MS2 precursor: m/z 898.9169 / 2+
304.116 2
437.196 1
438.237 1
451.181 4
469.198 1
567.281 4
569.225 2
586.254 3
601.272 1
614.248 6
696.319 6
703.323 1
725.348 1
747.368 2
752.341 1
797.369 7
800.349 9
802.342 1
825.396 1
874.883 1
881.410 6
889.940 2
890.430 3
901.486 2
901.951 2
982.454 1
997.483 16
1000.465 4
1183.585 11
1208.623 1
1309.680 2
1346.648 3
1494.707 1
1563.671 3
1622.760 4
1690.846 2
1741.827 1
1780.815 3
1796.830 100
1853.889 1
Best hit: SSEFYK[+58.0055]VTTEEYQK
P(correct): 75%
Neutral mass: 1795.819 Da
Identified fragments:
- 304.116: b3
- 438.237: y3
- 451.181: b4
- 567.281: y4
- 586.254: a5
- 614.248: b5
- 696.319: y5
- 747.368: y11++
- 797.369: y6
- 800.349: b6
- 881.410: b7-H2O
- 982.454: b8-H2O
- 997.483: y8
- 1000.465: b8
- 1183.585: y9
- 1346.648: y10
- 1622.760: y12
- 1796.830: precursor

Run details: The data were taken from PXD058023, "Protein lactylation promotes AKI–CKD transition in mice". The biological source of the sample is Mus musculus. The sample: material: kidney. The proteins underwent trypsin digestion. Spectra were acquired on timsTOF Pro. Multiply charged fragments may be listed at their singly charged m/z, since the data were charge-deconvoluted.